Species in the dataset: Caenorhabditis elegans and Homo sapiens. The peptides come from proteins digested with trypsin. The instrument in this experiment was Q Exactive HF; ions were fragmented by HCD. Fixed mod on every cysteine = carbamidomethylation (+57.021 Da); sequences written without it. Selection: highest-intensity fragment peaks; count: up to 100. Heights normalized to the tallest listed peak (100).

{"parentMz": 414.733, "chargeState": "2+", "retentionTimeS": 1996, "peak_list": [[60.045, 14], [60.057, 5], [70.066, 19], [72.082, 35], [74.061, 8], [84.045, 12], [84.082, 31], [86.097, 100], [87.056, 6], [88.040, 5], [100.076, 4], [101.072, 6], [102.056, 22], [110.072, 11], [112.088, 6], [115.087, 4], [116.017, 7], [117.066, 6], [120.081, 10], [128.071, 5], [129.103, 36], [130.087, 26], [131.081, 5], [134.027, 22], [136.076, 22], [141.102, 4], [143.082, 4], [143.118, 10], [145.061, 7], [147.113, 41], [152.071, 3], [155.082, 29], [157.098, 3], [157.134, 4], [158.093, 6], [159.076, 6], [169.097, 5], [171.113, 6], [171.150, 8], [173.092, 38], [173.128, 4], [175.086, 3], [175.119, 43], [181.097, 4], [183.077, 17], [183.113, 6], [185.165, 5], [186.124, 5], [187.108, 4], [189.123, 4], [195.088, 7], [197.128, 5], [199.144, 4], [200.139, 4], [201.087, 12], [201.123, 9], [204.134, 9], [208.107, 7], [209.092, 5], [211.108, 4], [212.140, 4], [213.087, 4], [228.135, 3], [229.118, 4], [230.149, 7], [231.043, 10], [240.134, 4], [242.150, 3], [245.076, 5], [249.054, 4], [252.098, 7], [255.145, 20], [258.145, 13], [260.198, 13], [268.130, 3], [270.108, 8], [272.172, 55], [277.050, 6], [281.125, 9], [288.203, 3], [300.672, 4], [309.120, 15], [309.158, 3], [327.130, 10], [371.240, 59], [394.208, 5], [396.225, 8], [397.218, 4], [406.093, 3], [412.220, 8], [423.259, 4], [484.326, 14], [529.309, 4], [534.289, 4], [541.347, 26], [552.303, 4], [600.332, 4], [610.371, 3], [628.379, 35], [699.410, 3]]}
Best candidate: EASGIVPR
Confidence in the match: high
Formula: C35H61N11O12 | Theoretical neutral mass: 827.4501 Da | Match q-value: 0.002 | From protein: NADH dehydrogenase [ubiquinone] 1 alpha subcomplex subunit 2 (ndua-2, Q9XWG2) | Protein positions: 51-58 | Protein's organism: Caenorhabditis elegans | Residues the ladder does not order: none
Fragment annotation:
60.05: immonium S
70.07: immonium P
72.08: immonium V
84.05: immonium E-H2O
86.10: immonium L/I
102.06: a1
112.09: immonium R-NH3
117.07: internal SG-CO
131.08: internal AS-CO
143.12: internal GI-CO
145.06: internal SG
158.09: y1-NH3
159.08: internal AS
171.11: internal GI
173.09: a2
175.12: y1
183.08: b2-H2O
197.13: internal VP
201.09: b2
240.13: internal SGI-H2O
255.15: y2-NH3
258.15: internal SGI
270.11: b3-H2O
272.17: y2
327.13: b4-H2O
371.24: y3
484.33: y4
541.35: y5
610.37: y6-H2O
628.38: y6
699.41: y7